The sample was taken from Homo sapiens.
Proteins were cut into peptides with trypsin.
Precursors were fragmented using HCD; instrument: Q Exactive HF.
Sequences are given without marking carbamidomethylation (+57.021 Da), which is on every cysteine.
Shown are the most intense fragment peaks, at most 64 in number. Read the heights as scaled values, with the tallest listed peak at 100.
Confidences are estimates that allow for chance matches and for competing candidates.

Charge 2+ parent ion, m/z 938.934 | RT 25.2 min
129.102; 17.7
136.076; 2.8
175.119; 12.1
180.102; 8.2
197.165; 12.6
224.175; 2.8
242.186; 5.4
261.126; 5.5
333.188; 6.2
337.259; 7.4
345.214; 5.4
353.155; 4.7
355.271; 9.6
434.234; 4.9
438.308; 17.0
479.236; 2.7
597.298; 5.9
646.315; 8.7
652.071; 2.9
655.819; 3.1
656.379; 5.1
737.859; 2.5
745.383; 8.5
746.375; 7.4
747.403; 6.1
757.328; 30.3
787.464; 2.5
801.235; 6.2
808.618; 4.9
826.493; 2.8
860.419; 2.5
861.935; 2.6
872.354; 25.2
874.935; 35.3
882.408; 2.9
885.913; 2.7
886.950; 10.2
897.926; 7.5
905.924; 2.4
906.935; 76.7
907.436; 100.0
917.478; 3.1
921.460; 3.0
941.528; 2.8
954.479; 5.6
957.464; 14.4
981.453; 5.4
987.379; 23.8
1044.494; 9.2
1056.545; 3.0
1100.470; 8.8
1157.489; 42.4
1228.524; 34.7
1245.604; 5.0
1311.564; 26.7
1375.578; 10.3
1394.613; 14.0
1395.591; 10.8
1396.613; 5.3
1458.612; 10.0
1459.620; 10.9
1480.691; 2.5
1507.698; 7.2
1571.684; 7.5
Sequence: KLLM[Oxidation]M[Oxidation]AGIDDCYTSAR
Assignment confidence: firm, 99%
Modified residues: oxidation on M4 and oxidation on M5
Share of listed intensity explained: 60%
Bonds covered: 12 of 15
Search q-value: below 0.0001
Protein match: Small ribosomal subunit protein uS5 (RPS2, P15880)
Protein positions: 212-227
Taxon: Homo sapiens
Observed mass: 1875.853 Da
Annotation:
immonium Y 136.08
y1 175.12
b2-H2O 224.18
b2 242.19
y3 333.19
b3-H2O 337.26
b3 355.27
y4 434.23
b4-CH4SO 438.31
y5 597.30
b6-CH4SO 656.38
y6 757.33
y7 872.35
precursor-CH4SO 2+ 906.94
precursor-CH4SO 2+ isotope 907.44
y8 987.38
y9 1100.47
y10 1157.49
y11 1228.52
y12-CH4SO 1311.56
y14-CH4SO 1571.68